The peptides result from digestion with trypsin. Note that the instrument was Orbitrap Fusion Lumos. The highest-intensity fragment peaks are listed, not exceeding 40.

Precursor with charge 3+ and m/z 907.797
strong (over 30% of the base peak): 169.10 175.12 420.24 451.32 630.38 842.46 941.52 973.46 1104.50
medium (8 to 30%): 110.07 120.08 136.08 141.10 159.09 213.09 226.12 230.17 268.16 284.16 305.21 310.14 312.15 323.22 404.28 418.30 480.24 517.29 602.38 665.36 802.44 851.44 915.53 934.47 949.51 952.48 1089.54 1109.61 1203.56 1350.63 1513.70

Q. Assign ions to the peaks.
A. 120.08: F immonium | 136.08: Y immonium | 141.10: int. PA-CO | 169.10: int. PA | 175.12: y1 | 213.09: int. PD | 268.16: int. VPA | 305.21: intact tag | 312.15: int. PDV | 420.24: b1 | 480.24: int. PDVPA | 517.29: b2 | 602.38: a3 | 630.38: b3 | 842.46: b5 | 941.52: b6 | 973.46: y8 | 1104.50: y9 | 1109.61: b8 | 1203.56: y10 | 1350.63: y11 | 1513.70: y12

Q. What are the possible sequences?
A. (tmtpro)-DPIPDVPAVYFVMPTEENIDR (confidence 0.99)

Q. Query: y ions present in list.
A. y1, y8, y9, y10, y11 and y12.

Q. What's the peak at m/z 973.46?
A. The ion observed at m/z 973.46 is y8. It represents the last 8 residues (PTEENIDR), charge 1+.

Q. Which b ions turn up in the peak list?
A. b1, b2, b3, b5, b6 and b8.

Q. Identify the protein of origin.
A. Sec1 family domain-containing protein 1 (Scfd1, Q8BRF7), residues 78 to 98.